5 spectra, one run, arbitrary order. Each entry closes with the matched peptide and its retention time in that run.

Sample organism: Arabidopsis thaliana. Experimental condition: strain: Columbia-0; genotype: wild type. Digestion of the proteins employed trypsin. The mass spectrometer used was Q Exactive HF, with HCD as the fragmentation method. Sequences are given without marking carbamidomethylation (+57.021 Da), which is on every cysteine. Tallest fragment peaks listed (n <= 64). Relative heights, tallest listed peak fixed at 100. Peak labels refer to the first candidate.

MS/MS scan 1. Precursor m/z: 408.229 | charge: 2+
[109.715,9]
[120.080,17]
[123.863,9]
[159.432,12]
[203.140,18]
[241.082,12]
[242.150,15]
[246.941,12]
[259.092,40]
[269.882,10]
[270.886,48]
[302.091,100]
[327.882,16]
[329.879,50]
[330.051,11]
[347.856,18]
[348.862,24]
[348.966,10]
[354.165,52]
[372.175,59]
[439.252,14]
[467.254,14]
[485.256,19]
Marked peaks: y2 = 203.140, b2 = 259.092, b3 = 372.175, b4 = 485.256, b2-H2O = 241.082, b3-H2O = 354.165, b4-H2O = 467.254
Top hit: EELLQLA (0.99)
Recorded at 87.3 min

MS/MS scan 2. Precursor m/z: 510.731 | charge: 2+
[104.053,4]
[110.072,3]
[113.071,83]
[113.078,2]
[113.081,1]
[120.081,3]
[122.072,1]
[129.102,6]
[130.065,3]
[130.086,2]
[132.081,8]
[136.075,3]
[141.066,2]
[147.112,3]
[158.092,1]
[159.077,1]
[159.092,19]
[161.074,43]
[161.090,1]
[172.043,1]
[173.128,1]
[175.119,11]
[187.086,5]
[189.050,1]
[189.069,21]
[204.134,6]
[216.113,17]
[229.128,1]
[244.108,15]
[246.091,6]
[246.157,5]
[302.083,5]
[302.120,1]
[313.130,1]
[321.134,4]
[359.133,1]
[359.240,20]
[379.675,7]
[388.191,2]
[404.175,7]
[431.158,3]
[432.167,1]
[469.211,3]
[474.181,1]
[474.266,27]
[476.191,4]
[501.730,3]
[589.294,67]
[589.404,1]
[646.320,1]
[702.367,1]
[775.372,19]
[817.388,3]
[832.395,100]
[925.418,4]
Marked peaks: y1 = 175.119, y2 = 246.157, y3 = 359.240, y4 = 474.266, y5 = 589.294, y6 = 775.372, y6++ = 388.191, y7 = 832.395, b2 = 189.069, b3 = 246.091, b4 = 432.167, y1-NH3 = 158.092, y2-NH3 = 229.128, y6-NH3++ = 379.675, a2 = 161.074, a4 = 404.175, precursor-H2O++ = 501.730, int(GW-CO) = 216.113, int(GW) = 244.108, int(GWD) = 359.133, imm(M) = 104.053, imm(W) = 159.092
Top hit: GMGWDDLAR (0.99)
Recorded at 69.9 min

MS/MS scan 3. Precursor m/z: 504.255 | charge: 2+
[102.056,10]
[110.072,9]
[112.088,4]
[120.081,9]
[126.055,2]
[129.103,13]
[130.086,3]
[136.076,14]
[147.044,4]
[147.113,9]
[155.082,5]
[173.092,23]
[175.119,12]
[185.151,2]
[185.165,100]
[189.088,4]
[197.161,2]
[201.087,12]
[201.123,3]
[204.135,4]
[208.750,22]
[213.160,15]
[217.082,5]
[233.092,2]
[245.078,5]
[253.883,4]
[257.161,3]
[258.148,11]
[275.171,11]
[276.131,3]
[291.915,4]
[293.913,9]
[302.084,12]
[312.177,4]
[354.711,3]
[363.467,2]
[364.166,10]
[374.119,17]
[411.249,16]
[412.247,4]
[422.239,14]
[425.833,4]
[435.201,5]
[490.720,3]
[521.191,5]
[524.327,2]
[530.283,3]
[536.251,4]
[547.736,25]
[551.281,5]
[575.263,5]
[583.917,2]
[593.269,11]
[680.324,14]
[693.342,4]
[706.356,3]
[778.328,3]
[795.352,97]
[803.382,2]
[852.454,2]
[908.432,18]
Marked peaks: y1 = 147.113, y2 = 275.171, y3 = 422.239, y4 = 551.281, y5 = 680.324, y6 = 795.352, y7 = 908.432, b2 = 213.160, y1-H2O = 129.103, y1-NH3 = 130.086, y2-H2O = 257.161, y2-NH3 = 258.148, y6-NH3 = 778.328, a2 = 185.165, int(DE-CO) = 217.082, int(DE) = 245.078, int(DEE) = 374.119, int(DEEF) = 521.191, imm(E) = 102.056, imm(F) = 120.081
Top hit: VIDEEFQK (0.99)
Recorded at 42.2 min

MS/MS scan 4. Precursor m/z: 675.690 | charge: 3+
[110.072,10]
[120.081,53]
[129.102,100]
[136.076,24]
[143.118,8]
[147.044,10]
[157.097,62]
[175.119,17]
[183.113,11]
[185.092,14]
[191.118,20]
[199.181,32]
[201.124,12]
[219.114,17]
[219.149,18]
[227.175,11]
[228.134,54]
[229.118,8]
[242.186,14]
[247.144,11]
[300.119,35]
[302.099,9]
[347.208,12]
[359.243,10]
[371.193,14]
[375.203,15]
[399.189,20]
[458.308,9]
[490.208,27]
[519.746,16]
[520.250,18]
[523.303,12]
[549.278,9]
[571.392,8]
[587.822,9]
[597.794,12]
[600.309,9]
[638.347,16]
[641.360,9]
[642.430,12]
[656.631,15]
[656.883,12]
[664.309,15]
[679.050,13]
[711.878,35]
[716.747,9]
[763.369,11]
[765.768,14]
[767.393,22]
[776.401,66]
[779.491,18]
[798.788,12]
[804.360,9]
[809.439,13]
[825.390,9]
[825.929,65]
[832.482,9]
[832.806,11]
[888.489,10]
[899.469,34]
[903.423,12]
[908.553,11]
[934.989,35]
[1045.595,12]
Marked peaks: y1 = 175.119, y3 = 359.243, y4 = 458.308, y5 = 571.392, y6 = 642.430, y7 = 779.491, y9 = 1045.595, y9++ = 523.303, y10++ = 587.822, y11++ = 638.347, y12++ = 711.878, y13++ = 776.401, y14++ = 825.929, y15++ = 899.469, y16++ = 934.989, b2 = 157.097, b3 = 228.134, b4 = 375.203, y13-H2O++ = 767.393, a2 = 129.102, a4 = 347.208, int(AF-CO) = 191.118, int(VE-CO) = 201.124, int(AF) = 219.114, int(FV-CO) = 219.149, int(VE) = 229.118, int(FV) = 247.144, imm(H) = 110.072, imm(F) = 120.081
Top hit: GVAFVEFTEHEHALVALR (0.99)
Recorded at 87.0 min

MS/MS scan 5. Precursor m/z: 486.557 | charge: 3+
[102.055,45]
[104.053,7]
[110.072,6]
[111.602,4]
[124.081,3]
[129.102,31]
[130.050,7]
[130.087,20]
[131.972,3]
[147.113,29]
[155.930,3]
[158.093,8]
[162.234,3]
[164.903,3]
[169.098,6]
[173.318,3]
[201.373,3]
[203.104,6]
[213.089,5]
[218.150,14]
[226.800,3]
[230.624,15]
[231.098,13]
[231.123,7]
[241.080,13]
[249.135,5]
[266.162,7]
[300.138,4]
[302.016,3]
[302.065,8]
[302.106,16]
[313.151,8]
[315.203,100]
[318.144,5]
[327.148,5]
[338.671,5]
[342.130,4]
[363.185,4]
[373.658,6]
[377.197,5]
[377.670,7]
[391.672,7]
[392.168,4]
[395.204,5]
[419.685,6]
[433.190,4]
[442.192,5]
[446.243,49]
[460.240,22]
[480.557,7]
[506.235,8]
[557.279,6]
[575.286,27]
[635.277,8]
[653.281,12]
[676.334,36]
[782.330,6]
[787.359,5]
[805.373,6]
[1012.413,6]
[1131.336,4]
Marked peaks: y1 = 147.113, y2 = 218.150, y3 = 315.203, y4 = 446.243, y5 = 575.286, y6 = 676.334, y6++ = 338.671, y7 = 805.373, b2 = 266.162, b3 = 395.204, b5 = 653.281, b5++ = 327.148, b6 = 782.330, b6++ = 391.672, b7++ = 442.192, b8 = 1012.413, y1-H2O = 129.102, y1-NH3 = 130.087, y5-H2O = 557.279, y7-H2O = 787.359, b2-NH3 = 249.135, b3-H2O = 377.197, b4-H2O = 506.235, b5-H2O = 635.277, b5-H2O++ = 318.144, b7-H2O++ = 433.190, precursor-H2O+++ = 480.557, int(PA) = 169.098, int(ET-CO) = 203.104, int(ET-H2O) = 213.089, int(ET) = 231.098, int(MPA) = 300.138, imm(E) = 102.055, imm(M) = 104.053, imm(H) = 110.072
Top hit: KHEEEETEMPAK (0.99)
Recorded at 20.6 min